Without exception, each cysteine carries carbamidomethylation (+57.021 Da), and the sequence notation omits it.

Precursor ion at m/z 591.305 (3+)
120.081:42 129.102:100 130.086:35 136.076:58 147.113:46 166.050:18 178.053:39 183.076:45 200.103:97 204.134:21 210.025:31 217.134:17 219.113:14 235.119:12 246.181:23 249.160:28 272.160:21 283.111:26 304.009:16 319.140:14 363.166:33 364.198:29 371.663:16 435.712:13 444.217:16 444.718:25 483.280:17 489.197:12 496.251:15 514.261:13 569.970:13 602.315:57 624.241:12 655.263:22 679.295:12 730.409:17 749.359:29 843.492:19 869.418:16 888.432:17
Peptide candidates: {"M[+15.9949]YLNEYVLKPATEGK": "very likely"}
Modified residues: oxidation on M1; Formula: C80H126N18O25S; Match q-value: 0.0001; From protein: ATPase family AAA domain-containing protein 3C (ATAD3C, Q5T2N8); Residues: 312-326; Organism: Homo sapiens; Residues whose order the peaks leave open: M1-V7, P10-E13
Fragment annotation:
129.102  y1-H2O
130.086  y1-NH3
136.076  Y immonium
147.113  y1
204.134  y2
283.111  a2
569.970  parent-CH4SO^3
602.315  y6
730.409  y7
843.492  y8

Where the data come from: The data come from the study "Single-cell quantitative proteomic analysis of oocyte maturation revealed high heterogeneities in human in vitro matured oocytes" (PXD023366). The sample is from Homo sapiens. Single-cell label-free proteomics compared human oocytes at the germinal vesicle (immature) stage with metaphase II oocytes matured in vitro or in vivo, to describe protein changes during maturation and heterogeneity of in vitro matured oocytes. Several oocytes were often taken from the same donor. Sample conditions: material: oocyte (single cell); time: metaphase II; treatment: in vitro maturation. Protease for the digest: trypsin. Tandem mass spectra were obtained on Q Exactive HF by means of HCD fragmentation.